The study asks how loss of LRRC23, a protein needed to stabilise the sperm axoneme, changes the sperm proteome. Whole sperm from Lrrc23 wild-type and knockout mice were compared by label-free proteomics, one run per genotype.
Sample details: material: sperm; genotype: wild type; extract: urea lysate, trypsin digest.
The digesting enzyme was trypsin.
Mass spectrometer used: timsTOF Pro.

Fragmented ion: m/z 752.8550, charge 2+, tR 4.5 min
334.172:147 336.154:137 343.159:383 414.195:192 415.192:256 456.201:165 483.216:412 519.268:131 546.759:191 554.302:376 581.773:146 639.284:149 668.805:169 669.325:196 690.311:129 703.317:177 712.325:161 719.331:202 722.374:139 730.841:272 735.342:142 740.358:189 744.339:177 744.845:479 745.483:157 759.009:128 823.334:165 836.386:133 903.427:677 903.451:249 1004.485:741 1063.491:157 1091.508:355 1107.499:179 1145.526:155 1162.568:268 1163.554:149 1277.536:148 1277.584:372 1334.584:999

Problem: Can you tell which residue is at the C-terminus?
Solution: It is lysine (K).

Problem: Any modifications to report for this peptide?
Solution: Yes. The peptide carries the following: carbamidomethylation on the N-terminus.

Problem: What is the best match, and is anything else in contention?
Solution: [+57.0215]-LGDASTYADGVHNK
P(correct): 85%
Not ruled out: none found

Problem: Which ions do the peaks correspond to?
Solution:
554.302,y5
669.325,y6
740.358,y7
903.427,y8
1004.485,y9
1091.508,y10
1162.568,y11
581.773,y11^2+
1277.584,y12
639.284,y12^2+
1334.584,y13
343.159,b3
414.195,b4
836.386,b8
1107.499,b11
1145.526,y11-NH3
483.216,b5-H2O
744.339,prec-NH3^2+
336.154,TYA internal

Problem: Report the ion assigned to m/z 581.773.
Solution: The ion y11^2+ accounts for m/z 581.773: the last 11 residues (ASTYADGVHNK), charge 2+.